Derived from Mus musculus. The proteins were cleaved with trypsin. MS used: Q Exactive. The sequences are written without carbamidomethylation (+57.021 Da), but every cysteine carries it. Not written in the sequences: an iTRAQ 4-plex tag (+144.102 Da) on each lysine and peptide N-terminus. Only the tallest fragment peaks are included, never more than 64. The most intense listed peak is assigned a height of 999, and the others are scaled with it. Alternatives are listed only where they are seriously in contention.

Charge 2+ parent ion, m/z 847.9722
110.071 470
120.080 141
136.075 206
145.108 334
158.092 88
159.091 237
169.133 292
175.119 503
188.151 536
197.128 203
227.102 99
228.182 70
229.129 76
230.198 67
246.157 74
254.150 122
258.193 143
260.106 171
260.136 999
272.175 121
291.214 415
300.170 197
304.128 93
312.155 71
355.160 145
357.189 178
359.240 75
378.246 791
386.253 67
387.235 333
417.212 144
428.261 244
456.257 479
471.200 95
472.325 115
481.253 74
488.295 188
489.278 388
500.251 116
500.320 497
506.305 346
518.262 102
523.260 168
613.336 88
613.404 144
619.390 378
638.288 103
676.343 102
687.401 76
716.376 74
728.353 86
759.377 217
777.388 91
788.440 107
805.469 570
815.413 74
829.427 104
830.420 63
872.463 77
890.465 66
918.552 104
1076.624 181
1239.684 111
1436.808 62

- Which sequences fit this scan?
  DPVYGTIWLQSK
Confidence: 99%

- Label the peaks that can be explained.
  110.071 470 none
120.080 141 none
136.075 206 imm Y
145.108 334 intact tag
158.092 88 none
159.091 237 imm W
169.133 292 internal PV-CO
175.119 503 none
188.151 536 none
197.128 203 internal PV
227.102 99 none
228.182 70 none
229.129 76 none
230.198 67 none
246.157 74 none
254.150 122 none
258.193 143 none
260.106 171 none
260.136 999 b1
272.175 121 internal IW-CO
291.214 415 y1
300.170 197 internal IW
304.128 93 none
312.155 71 none
355.160 145 none
357.189 178 b2
359.240 75 none
378.246 791 y2
386.253 67 none
387.235 333 none
417.212 144 internal PVYG
428.261 244 a3
456.257 479 b3
471.200 95 none
472.325 115 none
481.253 74 none
488.295 188 y3-H2O
489.278 388 y3-NH3
500.251 116 none
500.320 497 none
506.305 346 y3
518.262 102 internal PVYGT
523.260 168 none
613.336 88 none
613.404 144 none
619.390 378 y4
638.288 103 none
676.343 102 b5
687.401 76 none
716.376 74 none
728.353 86 none
759.377 217 b6-H2O
777.388 91 b6
788.440 107 y5-NH3
805.469 570 y5
815.413 74 none
829.427 104 none
830.420 63 none
872.463 77 b7-H2O
890.465 66 b7
918.552 104 y6
1076.624 181 y8
1239.684 111 y9
1436.808 62 none

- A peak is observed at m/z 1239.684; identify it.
  mz=1239.684; ion=y9; description=the last 9 residues (YGTIWLQSK), charge 1+

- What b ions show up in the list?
  b1, b2, b3, b5, b6 and b7.

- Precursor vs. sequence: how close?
  The theoretical m/z is 847.9714, which gives an error of +0.9 ppm.